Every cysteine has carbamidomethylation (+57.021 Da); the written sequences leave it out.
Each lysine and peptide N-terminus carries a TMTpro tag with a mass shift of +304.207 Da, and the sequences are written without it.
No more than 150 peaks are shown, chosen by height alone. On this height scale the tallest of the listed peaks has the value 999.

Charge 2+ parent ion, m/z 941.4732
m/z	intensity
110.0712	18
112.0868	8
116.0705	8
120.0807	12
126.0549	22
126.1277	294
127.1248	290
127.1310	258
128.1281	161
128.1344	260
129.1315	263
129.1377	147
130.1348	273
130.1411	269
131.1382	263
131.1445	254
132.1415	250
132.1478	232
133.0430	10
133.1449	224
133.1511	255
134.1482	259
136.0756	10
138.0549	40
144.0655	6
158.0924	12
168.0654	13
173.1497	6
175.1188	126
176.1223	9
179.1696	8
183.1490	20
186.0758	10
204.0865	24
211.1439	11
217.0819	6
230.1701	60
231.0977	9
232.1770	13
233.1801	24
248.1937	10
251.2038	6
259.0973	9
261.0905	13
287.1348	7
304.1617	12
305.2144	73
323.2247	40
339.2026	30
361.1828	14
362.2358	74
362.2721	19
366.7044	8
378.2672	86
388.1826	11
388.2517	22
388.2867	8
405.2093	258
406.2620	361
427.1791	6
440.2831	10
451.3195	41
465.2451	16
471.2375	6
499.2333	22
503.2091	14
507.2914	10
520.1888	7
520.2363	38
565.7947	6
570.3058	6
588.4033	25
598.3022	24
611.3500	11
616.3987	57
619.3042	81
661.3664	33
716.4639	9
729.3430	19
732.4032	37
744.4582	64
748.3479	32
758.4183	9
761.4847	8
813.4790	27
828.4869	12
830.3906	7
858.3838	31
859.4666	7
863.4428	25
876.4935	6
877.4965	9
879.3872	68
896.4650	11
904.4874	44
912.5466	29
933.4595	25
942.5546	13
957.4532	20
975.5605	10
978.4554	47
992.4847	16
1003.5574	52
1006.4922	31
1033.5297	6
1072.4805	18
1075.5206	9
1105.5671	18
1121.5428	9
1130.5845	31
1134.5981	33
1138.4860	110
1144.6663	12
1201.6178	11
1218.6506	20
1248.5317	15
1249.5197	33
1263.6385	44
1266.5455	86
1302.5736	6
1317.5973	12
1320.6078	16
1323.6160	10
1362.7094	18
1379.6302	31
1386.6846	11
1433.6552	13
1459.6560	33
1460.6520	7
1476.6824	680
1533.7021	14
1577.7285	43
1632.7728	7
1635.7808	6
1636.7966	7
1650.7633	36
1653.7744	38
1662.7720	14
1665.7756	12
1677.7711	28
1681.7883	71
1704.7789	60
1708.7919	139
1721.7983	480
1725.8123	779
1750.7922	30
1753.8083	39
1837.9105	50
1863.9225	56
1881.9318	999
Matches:
* TPLQCVMEVDTER (very strong, 99%)
Elemental formula: C72[13C]7H133N19[15N]2O27S2
Mass error: +1.2 ppm
Explained intensity: 71%
Bond coverage: 12 of 12
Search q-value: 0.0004
Measured neutral mass: 1880.932 Da
Residues whose order the peaks leave open: none
Interpreted peaks:
- immonium R-NH3, 112.0868
- reporter, 126.1277
- reporter, 127.1248
- reporter, 127.1310
- reporter, 128.1281
- reporter, 128.1344
- reporter, 129.1315
- reporter, 129.1377
- reporter, 130.1348
- reporter, 130.1411
- reporter, 131.1382
- reporter, 131.1445
- reporter, 132.1415
- reporter, 132.1478
- immonium C(cam), 133.0430
- reporter, 133.1449
- reporter, 133.1511
- reporter, 134.1482
- y1-NH3, 158.0924
- y1, 175.1188
- y1 iso1, 176.1223
- y2-NH3, 287.1348
- y2, 304.1617
- tag ion, 305.2144
- PLQ internal, 339.2026
- a1, 378.2672
- y3-NH3, 388.1826
- y3, 405.2093
- b1, 406.2620
- PLQC internal, 499.2333
- y4-NH3, 503.2091
- CVME internal, 520.1888
- y4, 520.2363
- a3, 588.4033
- PLQCV internal, 598.3022
- b3, 616.3987
- y5, 619.3042
- a4, 716.4639
- PLQCVM internal, 729.3430
- b4, 744.4582
- y6, 748.3479
- a5, 876.4935
- y7, 879.3872
- b5, 904.4874
- a6, 975.5605
- y8, 978.4554
- b6, 1003.5574
- b7, 1134.5981
- y9, 1138.4860
- y10-H2O, 1248.5317
- y10-NH3, 1249.5197
- b8, 1263.6385
- y10, 1266.5455
- b9, 1362.7094
- y11, 1379.6302
- y12-NH3, 1459.6560
- y12-NH3 iso1, 1460.6520
- y12, 1476.6824
- p, 1881.9318

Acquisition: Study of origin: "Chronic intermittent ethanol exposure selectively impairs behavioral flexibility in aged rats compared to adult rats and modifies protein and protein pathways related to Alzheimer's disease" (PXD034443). The material is from Rattus norvegicus. Sample details: material: hippocampus; time: young adult (8 weeks old at start); tmt mix: ethanol gavage and water gavage rats; fraction: 20. Enzyme: trypsin. The peptides were measured on Q Exactive HF.